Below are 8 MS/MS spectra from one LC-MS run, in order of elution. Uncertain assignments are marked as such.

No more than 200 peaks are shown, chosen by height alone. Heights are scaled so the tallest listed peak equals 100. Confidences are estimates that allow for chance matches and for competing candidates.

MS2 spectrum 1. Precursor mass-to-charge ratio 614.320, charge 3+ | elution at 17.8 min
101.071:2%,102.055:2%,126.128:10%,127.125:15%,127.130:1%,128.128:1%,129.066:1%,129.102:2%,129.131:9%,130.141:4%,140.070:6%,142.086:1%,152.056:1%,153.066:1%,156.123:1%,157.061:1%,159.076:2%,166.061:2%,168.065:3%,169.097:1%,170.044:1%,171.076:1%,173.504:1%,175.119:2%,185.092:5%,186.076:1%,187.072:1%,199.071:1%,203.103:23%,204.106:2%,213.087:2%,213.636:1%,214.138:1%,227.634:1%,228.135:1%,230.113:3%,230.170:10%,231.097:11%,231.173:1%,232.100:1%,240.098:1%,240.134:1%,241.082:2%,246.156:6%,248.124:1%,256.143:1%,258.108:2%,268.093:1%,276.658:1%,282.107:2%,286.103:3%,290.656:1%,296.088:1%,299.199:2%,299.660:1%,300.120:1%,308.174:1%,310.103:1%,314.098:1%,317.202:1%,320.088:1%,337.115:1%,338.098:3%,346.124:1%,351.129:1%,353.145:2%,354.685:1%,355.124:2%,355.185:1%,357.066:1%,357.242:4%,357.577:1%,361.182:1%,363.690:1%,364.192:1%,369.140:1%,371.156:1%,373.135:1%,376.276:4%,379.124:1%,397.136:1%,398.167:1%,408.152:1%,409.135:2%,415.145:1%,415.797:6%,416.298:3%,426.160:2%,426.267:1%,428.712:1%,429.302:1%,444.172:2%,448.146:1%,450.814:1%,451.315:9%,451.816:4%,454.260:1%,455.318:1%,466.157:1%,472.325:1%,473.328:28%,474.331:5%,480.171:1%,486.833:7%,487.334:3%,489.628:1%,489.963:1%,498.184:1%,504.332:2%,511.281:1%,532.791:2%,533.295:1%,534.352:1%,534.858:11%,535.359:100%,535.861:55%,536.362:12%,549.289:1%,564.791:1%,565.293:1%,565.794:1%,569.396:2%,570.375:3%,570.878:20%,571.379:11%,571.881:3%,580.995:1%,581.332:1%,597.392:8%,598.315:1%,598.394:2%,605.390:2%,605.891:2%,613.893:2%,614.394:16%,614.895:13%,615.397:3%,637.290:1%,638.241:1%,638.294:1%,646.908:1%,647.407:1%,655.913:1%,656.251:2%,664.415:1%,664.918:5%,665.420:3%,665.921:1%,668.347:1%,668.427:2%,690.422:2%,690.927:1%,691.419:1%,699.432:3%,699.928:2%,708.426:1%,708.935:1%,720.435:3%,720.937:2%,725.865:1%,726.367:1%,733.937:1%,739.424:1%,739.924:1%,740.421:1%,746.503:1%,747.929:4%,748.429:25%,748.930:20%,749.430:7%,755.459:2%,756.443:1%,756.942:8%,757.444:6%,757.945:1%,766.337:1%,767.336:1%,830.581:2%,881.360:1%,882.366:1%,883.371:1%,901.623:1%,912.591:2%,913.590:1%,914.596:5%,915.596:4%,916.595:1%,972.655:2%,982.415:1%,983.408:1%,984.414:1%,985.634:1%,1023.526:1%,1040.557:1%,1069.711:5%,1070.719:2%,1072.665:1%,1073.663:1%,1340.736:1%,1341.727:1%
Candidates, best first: not identified

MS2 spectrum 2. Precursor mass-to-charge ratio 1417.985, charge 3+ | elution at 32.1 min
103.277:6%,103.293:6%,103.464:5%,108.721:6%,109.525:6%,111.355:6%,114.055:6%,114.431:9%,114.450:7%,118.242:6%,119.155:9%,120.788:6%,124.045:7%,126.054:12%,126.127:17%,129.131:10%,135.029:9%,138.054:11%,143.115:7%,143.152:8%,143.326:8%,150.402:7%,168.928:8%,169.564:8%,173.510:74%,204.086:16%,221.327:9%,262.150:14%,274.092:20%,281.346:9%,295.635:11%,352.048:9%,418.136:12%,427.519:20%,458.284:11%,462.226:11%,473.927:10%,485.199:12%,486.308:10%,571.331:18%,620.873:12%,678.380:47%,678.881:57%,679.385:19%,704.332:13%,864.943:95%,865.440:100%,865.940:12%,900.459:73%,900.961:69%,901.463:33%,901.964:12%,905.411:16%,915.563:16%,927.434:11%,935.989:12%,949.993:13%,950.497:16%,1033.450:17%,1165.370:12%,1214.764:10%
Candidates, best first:
- (+229.16)-AK(+229.16)QEPEVN(+0.98)GGSGDAVPSGNEVSENM(+15.99)EEEAENQAESR picked at isotope +2 0.90
Share of listed intensity explained: 61%
Species: Homo sapiens
Fragment matches: 126.127 = reporter ion | 129.131 = reporter ion | 262.150 = y2 | 458.284 = b4^2+ | 462.226 = y4 | 485.199 = int. PSGNE | 571.331 = b6^2+ | 678.380 = b8^2+ | 678.881 = b8^2+ iso1 | 679.385 = b8^2+ iso2 | 704.332 = y6 | 864.943 = b13^2+ | 865.440 = b13^2+ iso1 | 865.940 = b13^2+ iso2 | 900.459 = b14^2+ | 900.961 = b14^2+ iso1 | 901.463 = b14^2+ iso2 | 901.964 = b14^2+ iso3 | 915.563 = b4 | 949.993 = b15^2+ | 950.497 = b15^2+ iso1 | 1033.450 = y9

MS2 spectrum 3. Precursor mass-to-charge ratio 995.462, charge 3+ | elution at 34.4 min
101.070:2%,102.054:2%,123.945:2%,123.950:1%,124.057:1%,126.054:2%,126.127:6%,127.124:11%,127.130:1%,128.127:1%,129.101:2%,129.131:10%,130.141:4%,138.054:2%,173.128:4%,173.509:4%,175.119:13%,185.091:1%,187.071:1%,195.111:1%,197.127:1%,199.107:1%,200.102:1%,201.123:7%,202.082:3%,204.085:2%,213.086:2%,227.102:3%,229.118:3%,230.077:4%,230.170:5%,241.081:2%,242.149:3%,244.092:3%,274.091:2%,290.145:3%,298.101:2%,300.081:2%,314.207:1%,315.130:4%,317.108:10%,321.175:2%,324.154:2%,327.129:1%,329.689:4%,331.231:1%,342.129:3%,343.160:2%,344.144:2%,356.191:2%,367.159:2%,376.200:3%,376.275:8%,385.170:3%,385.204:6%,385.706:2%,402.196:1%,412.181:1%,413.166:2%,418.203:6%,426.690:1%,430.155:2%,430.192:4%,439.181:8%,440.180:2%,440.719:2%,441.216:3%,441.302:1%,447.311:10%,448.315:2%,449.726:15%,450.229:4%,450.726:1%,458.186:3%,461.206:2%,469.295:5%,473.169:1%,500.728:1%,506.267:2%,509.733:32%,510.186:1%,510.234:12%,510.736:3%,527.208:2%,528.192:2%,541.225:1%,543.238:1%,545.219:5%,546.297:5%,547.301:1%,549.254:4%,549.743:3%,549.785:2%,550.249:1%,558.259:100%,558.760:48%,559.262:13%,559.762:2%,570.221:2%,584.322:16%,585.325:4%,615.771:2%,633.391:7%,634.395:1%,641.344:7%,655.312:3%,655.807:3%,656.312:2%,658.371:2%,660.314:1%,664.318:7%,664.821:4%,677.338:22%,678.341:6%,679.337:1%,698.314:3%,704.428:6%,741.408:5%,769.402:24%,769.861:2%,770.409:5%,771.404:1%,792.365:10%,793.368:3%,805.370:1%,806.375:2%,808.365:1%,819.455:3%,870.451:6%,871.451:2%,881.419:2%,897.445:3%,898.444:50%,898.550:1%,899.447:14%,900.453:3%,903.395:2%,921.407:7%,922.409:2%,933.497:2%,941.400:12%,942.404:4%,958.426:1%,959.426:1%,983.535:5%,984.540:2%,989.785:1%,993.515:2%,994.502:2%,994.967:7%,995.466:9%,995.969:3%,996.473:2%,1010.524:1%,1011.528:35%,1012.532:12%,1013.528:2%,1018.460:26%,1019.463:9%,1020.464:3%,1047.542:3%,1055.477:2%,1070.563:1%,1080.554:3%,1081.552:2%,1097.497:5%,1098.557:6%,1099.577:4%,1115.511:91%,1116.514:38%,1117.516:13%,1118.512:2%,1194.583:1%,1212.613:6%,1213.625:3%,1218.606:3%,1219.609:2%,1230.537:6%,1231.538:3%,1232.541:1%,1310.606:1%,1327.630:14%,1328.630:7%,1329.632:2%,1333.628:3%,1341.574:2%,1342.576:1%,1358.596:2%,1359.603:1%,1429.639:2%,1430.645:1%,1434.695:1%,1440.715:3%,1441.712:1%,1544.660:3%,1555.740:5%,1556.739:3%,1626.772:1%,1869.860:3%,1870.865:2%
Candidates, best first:
- (+229.16)-AWM(+15.99)TYISNWFEQDDWYEGLQR picked at isotope +1 0.45
- other 0.55
Fragment matches: 126.127 = reporter ion | 127.124 = reporter ion | 127.130 = reporter ion | 128.127 = reporter ion | 129.131 = reporter ion | 130.141 = reporter ion | 175.119 = y1 | 584.322 = y5-18 | 585.325 = y5-18 iso1 | 655.312 = y10^2+ | 655.807 = y10^2+ iso1 | 656.312 = y10^2+ iso2 | 870.451 = a5 | 871.451 = a5 iso1 | 898.444 = b5 | 899.447 = b5 iso1 | 900.453 = b5 iso2 | 983.535 = a6 | 984.540 = a6 iso1 | 993.515 = b6-18 | 1011.528 = b6 | 1012.532 = b6 iso1 | 1013.528 = b6 iso2 | 1070.563 = a7 | 1080.554 = b7-18 | 1081.552 = b7-18 iso1 | 1098.557 = b7 | 1194.583 = b8-18 | 1212.613 = b8 | 1213.625 = b8 iso1

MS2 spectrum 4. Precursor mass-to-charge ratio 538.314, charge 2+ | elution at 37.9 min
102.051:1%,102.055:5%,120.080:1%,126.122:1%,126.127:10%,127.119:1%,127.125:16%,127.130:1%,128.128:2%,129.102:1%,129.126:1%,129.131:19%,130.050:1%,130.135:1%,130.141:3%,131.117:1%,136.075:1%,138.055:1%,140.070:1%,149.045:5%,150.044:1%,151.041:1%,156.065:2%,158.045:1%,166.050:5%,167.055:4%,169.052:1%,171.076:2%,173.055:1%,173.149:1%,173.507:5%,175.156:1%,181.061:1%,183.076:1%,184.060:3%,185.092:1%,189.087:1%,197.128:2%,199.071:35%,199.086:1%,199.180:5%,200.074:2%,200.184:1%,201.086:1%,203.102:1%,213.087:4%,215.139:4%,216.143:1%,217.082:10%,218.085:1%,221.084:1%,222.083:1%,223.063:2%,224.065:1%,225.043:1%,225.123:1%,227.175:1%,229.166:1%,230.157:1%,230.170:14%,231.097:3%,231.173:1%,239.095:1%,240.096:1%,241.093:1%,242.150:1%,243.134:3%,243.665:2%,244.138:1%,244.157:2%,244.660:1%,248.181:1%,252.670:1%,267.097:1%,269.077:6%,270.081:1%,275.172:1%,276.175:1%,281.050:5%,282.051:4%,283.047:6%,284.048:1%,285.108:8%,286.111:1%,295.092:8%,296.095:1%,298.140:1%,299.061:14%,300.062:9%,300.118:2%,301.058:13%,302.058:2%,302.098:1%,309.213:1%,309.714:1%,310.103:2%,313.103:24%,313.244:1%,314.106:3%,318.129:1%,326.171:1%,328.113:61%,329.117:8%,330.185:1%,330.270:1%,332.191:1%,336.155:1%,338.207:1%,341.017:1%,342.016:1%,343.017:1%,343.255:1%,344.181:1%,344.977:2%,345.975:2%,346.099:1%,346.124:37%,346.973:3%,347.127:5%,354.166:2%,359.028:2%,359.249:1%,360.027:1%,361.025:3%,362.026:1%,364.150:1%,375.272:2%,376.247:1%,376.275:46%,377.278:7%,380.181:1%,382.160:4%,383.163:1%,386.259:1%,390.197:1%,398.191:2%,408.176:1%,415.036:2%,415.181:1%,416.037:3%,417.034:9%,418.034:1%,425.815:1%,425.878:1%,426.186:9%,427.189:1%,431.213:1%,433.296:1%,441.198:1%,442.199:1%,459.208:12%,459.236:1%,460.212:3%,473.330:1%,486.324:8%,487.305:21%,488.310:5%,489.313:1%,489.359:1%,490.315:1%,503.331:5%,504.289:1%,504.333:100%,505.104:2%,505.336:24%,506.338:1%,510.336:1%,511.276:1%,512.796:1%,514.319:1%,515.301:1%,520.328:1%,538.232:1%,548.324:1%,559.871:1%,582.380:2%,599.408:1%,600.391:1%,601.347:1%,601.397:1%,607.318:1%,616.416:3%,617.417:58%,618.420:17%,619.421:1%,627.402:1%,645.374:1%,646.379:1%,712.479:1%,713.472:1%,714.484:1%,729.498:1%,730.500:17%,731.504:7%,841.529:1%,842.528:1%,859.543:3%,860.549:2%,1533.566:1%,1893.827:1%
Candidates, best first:
- TDELIQK(+229.16) 0.99
Share of listed intensity explained: 70%
Species: Homo sapiens
Fragment matches: 102.055 = imm E | 126.122 = reporter ion | 126.127 = reporter ion | 127.119 = reporter ion | 127.125 = reporter ion | 127.130 = reporter ion | 128.128 = reporter ion | 129.126 = reporter ion | 129.131 = reporter ion | 130.135 = reporter ion | 130.141 = reporter ion | 189.087 = a2 | 199.071 = b2-18 | 199.180 = int. LI-28 | 200.074 = b2-18 iso1 | 200.184 = int. LI-28 iso1 | 215.139 = int. EL-28 | 216.143 = int. EL-28 iso1 | 217.082 = b2 | 218.085 = b2 iso1 | 225.123 = int. EL-18 | 227.175 = int. LI | 230.170 = cleaved tag | 231.173 = cleaved tag iso1 | 242.150 = int. IQ | 243.134 = int. EL | 244.138 = int. EL iso1 | 318.129 = a3 | 328.113 = b3-18 | 329.117 = b3-18 iso1 | 346.124 = b3 | 347.127 = b3 iso1 | 359.249 = y1-17 | 376.275 = y1 | 377.278 = y1 iso1 | 431.213 = a4 | 441.198 = b4-18 | 442.199 = b4-18 iso1 | 459.208 = b4 | 460.212 = b4 iso1 | 486.324 = y2-18 | 487.305 = y2-17 | 488.310 = y2-17 iso1 | 489.313 = y2-17 iso2 | 490.315 = y2-17 iso3 | 504.333 = y2 | 505.336 = y2 iso1 | 506.338 = y2 iso2 | 599.408 = y3-18 | 600.391 = y3-17 | 601.397 = y3-17 iso1 | 617.417 = y3 | 618.420 = y3 iso1 | 619.421 = y3 iso2 | 713.472 = y4-17 | 730.500 = y4 | 731.504 = y4 iso1 | 841.529 = y5-18 | 842.528 = y5-18 iso1 | 859.543 = y5 | 860.549 = y5 iso1

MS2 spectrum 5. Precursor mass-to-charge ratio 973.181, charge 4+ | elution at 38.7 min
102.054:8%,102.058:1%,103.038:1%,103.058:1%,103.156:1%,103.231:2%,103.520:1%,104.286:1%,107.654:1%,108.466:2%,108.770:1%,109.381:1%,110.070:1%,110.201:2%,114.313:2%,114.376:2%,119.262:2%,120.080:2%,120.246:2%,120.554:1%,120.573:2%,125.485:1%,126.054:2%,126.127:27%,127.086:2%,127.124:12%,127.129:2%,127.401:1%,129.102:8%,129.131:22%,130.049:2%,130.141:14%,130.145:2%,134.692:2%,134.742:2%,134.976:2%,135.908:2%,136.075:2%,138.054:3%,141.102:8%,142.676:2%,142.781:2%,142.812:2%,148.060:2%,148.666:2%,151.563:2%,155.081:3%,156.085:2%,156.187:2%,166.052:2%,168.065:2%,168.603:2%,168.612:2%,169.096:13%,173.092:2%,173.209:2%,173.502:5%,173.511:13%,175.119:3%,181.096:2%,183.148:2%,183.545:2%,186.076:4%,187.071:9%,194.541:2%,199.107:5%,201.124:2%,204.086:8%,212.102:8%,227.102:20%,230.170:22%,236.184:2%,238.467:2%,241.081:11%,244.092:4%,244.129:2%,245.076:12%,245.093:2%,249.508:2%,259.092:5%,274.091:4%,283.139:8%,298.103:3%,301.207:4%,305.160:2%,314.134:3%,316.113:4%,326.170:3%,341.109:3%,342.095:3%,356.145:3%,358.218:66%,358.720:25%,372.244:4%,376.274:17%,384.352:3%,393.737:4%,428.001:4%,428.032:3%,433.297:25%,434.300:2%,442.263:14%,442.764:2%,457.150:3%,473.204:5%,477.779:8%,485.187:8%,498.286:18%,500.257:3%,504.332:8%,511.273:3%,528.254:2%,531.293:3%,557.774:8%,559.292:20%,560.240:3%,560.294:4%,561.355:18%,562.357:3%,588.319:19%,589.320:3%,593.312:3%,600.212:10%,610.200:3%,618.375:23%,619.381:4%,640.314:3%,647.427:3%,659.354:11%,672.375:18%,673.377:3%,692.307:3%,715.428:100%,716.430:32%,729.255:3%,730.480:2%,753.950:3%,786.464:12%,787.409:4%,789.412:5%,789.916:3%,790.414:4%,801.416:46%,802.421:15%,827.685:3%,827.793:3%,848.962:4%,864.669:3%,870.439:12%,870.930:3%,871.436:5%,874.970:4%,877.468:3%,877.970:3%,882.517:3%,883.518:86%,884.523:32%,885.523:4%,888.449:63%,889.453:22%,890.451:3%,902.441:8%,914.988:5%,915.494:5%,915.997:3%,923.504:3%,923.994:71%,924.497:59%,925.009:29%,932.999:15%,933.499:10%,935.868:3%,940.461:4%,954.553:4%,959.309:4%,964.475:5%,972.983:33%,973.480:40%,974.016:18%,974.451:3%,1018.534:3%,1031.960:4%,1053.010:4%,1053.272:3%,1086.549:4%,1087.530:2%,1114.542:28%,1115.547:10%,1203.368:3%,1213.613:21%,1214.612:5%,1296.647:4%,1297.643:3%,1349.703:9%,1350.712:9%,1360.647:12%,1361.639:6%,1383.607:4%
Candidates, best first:
- (+229.16)-EAELESPEVM(+15.99)PEEEDEDDEDGGEEAPAPGGAGK(+229.16) picked at isotope +1 0.98
Share of listed intensity explained: 62%
Species: Homo sapiens
Fragment matches: 102.054 = imm E | 103.058 = imm E iso1 | 126.127 = reporter ion | 127.086 = int. PG-28 | 127.124 = reporter ion | 127.129 = reporter ion | 129.131 = reporter ion | 130.141 = reporter ion | 130.145 = reporter ion | 141.102 = int. AP-28 | 155.081 = int. PG | 169.096 = int. AP | 187.071 = int. GE | 199.107 = int. PE-28 | 212.102 = int. PGG | 227.102 = int. PE | 230.170 = cleaved tag | 241.081 = int. EE-18 | 244.092 = int. GGE | 245.076 = int. ED | 245.093 = int. M(+15.99)P | 259.092 = int. EE | 283.139 = int. APGG | 298.103 = int. GEE-18 | 314.134 = int. ESP | 316.113 = int. GEE | 326.170 = int. PEV | 356.145 = int. PEE | 358.218 = y6^2+ | 358.720 = y6^2+ iso1 | 376.274 = y1 | 393.737 = y7^2+ | 433.297 = y2 | 434.300 = y2 iso1 | 442.263 = y8^2+ | 442.764 = y8^2+ iso1 | 473.204 = int. PEVM(+15.99) | 477.779 = y9^2+ | 485.187 = int. PEEE | 504.332 = y3 | 531.293 = a3 | 559.292 = b3 | 560.294 = b3 iso1 | 561.355 = y4 | 562.357 = y4 iso1 | 600.212 = int. PEEED | 618.375 = y5 | 619.381 = y5 iso1 | 672.375 = b4 | 673.377 = b4 iso1 | 715.428 = y6 | 716.430 = y6 iso1 | 729.255 = int. PEEEDE | 786.464 = y7 | 801.416 = b5 | 802.421 = b5 iso1 | 870.439 = b6-18 | 871.436 = b6-18 iso1 | 883.518 = y8 | 884.523 = y8 iso1 | 885.523 = y8 iso2 | 888.449 = b6 | 889.453 = b6 iso1 | 890.451 = b6 iso2 | 954.553 = y9 | 1086.549 = a8 | 1114.542 = b8 | 1115.547 = b8 iso1 | 1213.613 = b9 | 1214.612 = b9 iso1 | 1296.647 = b10-64 | 1297.643 = b10-64 iso1 | 1360.647 = b10 | 1361.639 = b10 iso1

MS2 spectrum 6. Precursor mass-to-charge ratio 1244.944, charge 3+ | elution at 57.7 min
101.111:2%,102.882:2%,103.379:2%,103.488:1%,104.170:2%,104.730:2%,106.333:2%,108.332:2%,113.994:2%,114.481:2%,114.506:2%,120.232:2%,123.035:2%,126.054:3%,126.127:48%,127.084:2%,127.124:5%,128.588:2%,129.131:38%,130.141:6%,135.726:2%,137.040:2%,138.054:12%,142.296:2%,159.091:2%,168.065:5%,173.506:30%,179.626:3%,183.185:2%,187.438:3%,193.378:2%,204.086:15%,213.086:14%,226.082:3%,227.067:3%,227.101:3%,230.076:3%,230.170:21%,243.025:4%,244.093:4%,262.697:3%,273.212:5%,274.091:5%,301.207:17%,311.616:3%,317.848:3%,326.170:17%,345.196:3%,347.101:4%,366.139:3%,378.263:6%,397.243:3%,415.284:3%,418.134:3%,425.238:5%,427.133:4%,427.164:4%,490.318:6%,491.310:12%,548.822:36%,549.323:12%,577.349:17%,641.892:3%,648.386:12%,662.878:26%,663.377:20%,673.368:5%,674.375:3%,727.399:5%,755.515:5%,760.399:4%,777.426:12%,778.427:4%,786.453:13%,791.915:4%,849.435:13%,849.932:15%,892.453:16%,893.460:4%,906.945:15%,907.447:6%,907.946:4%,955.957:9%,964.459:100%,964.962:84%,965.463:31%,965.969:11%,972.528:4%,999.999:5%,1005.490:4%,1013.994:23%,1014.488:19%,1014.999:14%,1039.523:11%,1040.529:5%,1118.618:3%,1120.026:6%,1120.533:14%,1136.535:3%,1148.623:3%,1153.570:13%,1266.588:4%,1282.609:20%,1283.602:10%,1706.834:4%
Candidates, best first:
- (+229.16)-APK(+229.16)PEDIDEEDDDVPDLVENFDEASK(+229.16)N 0.99
Share of listed intensity explained: 78%
Species: Homo sapiens
Fragment matches: 126.127 = reporter ion | 127.124 = reporter ion | 129.131 = reporter ion | 130.141 = reporter ion | 213.086 = int. PD | 226.082 = int. EN-18 | 227.101 = int. PE | 230.170 = cleaved tag | 244.093 = int. EN | 273.212 = a1 | 301.207 = b1 | 326.170 = int. PDL | 378.263 = b3^2+ | 425.238 = int. VPDL | 490.318 = y2 | 491.310 = b5^2+ | 548.822 = b6^2+ | 549.323 = b6^2+ iso1 | 577.349 = y3 | 648.386 = y4 | 662.878 = b8^2+ | 663.377 = b8^2+ iso1 | 727.399 = b9^2+ | 755.515 = b3 | 760.399 = y5-17 | 777.426 = y5 | 778.427 = y5 iso1 | 791.915 = b10^2+ | 849.435 = b11^2+ | 849.932 = b11^2+ iso1 | 892.453 = y6 | 893.460 = y6 iso1 | 906.945 = b12^2+ | 907.447 = b12^2+ iso1 | 907.946 = b12^2+ iso2 | 964.459 = b13^2+ | 964.962 = b13^2+ iso1 | 965.463 = b13^2+ iso2 | 965.969 = b13^2+ iso3 | 1005.490 = b14-17^2+ | 1013.994 = b14^2+ | 1014.488 = b14^2+ iso1 | 1039.523 = y7 | 1040.529 = y7 iso1 | 1120.026 = b16^2+ | 1120.533 = b16^2+ iso1 | 1136.535 = y8-17 | 1153.570 = y8 | 1282.609 = y9 | 1283.602 = y9 iso1 | 1706.834 = y13

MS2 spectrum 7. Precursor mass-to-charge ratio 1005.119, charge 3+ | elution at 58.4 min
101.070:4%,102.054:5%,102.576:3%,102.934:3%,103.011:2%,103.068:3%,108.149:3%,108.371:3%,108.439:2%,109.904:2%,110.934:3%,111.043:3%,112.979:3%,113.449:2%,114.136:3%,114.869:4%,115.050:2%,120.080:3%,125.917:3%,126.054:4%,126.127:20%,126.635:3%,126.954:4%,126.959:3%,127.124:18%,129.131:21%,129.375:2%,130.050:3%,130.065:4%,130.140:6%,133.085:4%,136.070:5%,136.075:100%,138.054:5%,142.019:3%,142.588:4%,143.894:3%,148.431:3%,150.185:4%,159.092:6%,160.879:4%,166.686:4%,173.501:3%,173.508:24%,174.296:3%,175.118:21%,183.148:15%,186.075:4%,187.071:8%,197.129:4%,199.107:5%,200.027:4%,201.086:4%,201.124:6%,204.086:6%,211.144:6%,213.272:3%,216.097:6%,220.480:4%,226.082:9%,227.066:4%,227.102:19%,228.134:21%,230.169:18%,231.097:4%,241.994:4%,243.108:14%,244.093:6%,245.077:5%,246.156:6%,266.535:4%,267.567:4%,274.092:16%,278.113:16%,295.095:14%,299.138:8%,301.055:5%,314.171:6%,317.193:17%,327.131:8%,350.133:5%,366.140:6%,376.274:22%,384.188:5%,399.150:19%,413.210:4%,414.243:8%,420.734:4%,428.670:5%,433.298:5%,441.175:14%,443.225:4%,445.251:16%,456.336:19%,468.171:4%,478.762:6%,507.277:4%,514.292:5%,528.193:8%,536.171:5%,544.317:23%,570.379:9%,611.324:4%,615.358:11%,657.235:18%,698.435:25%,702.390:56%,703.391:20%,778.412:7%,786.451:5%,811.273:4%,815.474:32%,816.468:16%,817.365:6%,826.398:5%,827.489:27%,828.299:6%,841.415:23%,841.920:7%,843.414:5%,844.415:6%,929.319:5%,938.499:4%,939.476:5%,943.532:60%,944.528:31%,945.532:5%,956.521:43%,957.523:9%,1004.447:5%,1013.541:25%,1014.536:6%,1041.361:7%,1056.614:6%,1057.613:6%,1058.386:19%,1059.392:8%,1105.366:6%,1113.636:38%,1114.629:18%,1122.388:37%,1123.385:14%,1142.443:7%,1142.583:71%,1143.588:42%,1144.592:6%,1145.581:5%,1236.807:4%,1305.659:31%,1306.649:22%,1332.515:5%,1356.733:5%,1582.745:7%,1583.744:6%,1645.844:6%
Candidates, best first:
- (+229.16)-LLNQEEGEYYNVPIPEGDEEGNM(+15.99)E 0.98
Share of listed intensity explained: 42%
Species: Homo sapiens
Fragment matches: 101.070 = imm Q | 102.054 = imm E | 126.127 = reporter ion | 127.124 = reporter ion | 129.131 = reporter ion | 130.050 = y1-18 | 130.140 = reporter ion | 136.075 = imm Y | 230.169 = cleaved tag | 231.097 = y2-64 | 295.095 = y2 | 350.133 = int. GEY | 399.150 = int. PEGD | 441.175 = int. YYN | 456.336 = b2 | 528.193 = int. PEGDE | 570.379 = b3 | 657.235 = int. PEGDEE | 698.435 = b4 | 827.489 = b5 | 938.499 = b6-18 | 956.521 = b6 | 957.523 = b6 iso1 | 1013.541 = b7 | 1014.536 = b7 iso1 | 1058.386 = y10-64 | 1059.392 = y10-64 iso1 | 1105.366 = y10-17 | 1122.388 = y10 | 1123.385 = y10 iso1 | 1142.583 = b8 | 1143.588 = b8 iso1 | 1144.592 = b8 iso2 | 1305.659 = b9 | 1332.515 = y12 | 1582.745 = b11 | 1583.744 = b11 iso1

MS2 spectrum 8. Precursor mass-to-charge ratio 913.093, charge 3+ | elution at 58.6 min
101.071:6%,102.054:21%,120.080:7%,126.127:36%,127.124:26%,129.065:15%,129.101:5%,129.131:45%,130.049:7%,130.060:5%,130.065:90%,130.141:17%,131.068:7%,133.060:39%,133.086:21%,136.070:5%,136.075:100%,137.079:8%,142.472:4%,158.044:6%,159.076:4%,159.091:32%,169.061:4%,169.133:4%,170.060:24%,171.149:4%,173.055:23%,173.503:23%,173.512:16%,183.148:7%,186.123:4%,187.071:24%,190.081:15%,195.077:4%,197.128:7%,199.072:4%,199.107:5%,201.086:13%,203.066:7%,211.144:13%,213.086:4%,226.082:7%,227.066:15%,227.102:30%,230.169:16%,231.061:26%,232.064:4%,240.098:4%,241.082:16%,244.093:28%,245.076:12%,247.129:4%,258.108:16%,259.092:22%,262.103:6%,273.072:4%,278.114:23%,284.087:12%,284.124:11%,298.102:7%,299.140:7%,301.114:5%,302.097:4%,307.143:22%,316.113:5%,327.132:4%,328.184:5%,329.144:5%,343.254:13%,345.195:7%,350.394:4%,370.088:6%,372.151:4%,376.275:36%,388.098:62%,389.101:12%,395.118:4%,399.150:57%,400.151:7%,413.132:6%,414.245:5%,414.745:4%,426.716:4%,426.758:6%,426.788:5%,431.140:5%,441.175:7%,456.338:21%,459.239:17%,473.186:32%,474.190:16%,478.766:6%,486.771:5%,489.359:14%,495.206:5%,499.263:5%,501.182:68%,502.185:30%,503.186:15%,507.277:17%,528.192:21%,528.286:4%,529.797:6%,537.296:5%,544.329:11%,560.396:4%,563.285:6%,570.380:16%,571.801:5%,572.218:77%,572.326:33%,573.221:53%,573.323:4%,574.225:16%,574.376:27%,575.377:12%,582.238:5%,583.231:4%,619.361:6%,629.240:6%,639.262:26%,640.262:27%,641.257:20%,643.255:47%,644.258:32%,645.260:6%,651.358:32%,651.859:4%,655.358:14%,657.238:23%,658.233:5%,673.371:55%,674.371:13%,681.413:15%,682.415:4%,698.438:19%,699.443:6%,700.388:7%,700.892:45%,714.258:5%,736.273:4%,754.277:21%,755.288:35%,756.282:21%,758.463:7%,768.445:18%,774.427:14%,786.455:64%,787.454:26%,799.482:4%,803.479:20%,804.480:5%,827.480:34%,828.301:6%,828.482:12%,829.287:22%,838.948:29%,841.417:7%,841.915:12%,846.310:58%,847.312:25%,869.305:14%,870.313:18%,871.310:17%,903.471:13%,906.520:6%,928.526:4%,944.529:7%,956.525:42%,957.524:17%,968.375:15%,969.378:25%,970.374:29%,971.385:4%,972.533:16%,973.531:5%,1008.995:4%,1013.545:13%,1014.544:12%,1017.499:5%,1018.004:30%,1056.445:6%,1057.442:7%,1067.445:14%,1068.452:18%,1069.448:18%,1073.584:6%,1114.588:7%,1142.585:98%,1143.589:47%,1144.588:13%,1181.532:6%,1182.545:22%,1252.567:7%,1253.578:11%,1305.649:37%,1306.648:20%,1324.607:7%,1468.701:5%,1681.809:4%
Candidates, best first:
- (+229.16)-LLNQEEGEYYNVPIPEGDEEGN 0.99
Share of listed intensity explained: 33%
Species: Homo sapiens
Fragment matches: 101.071 = imm Q | 102.054 = imm E | 126.127 = reporter ion | 127.124 = reporter ion | 129.131 = reporter ion | 130.141 = reporter ion | 133.060 = y1 | 136.075 = imm Y | 137.079 = imm Y iso1 | 173.055 = y2-17 | 190.081 = y2 | 230.169 = cleaved tag | 284.124 = int. PEG | 298.102 = int. EEG-18 | 301.114 = y3-18 | 302.097 = y3-17 | 316.113 = int. EEG | 343.254 = b1 | 372.151 = int. NQE | 399.150 = int. PEGD | 400.151 = int. PEGD iso1 | 431.140 = y4-17 | 441.175 = int. YYN | 456.338 = b2 | 528.192 = int. PEGDE | 570.380 = b3 | 657.238 = int. PEGDEE | 681.413 = b4-17 | 682.415 = b4-17 iso1 | 698.438 = b4 | 699.443 = b4 iso1 | 799.482 = a5 | 827.480 = b5 | 828.301 = y8-18 | 828.482 = b5 iso1 | 829.287 = y8-17 | 846.310 = y8 | 847.312 = y8 iso1 | 928.526 = a6 | 956.525 = b6 | 957.524 = b6 iso1 | 1013.545 = b7 | 1014.544 = b7 iso1 | 1056.445 = y10 | 1057.442 = y10 iso1 | 1114.588 = a8 | 1142.585 = b8 | 1143.589 = b8 iso1 | 1144.588 = b8 iso2 | 1305.649 = b9 | 1306.648 = b9 iso1 | 1468.701 = b10 | 1681.809 = b12

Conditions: Sampled organism(s): Homo sapiens. Phosphoproteomic comparison of non-functioning pituitary neuroendocrine tumours grouped as non-invasive/non-recurrent, invasive and recurrent, aiming to find phosphorylation markers of recurrence after surgery. Tumour lysates were pooled per subgroup, TMT 4-plex labelled, combined, fractionated into 12 fractions and each fraction run in duplicate. Experimental condition: material: pituitary tumour tissue; clinical group: non-functioning pituitary tumour; extract: TiO2 phosphopeptide enrichment; tmt channels: non-invasive/non-recurrent (126), invasive (127, 129), recurrent (130); fraction: bRPLC fraction 12. Enzyme used for proteolysis: trypsin. The mass spectrometer used was LTQ Orbitrap, with HCD as the fragmentation method.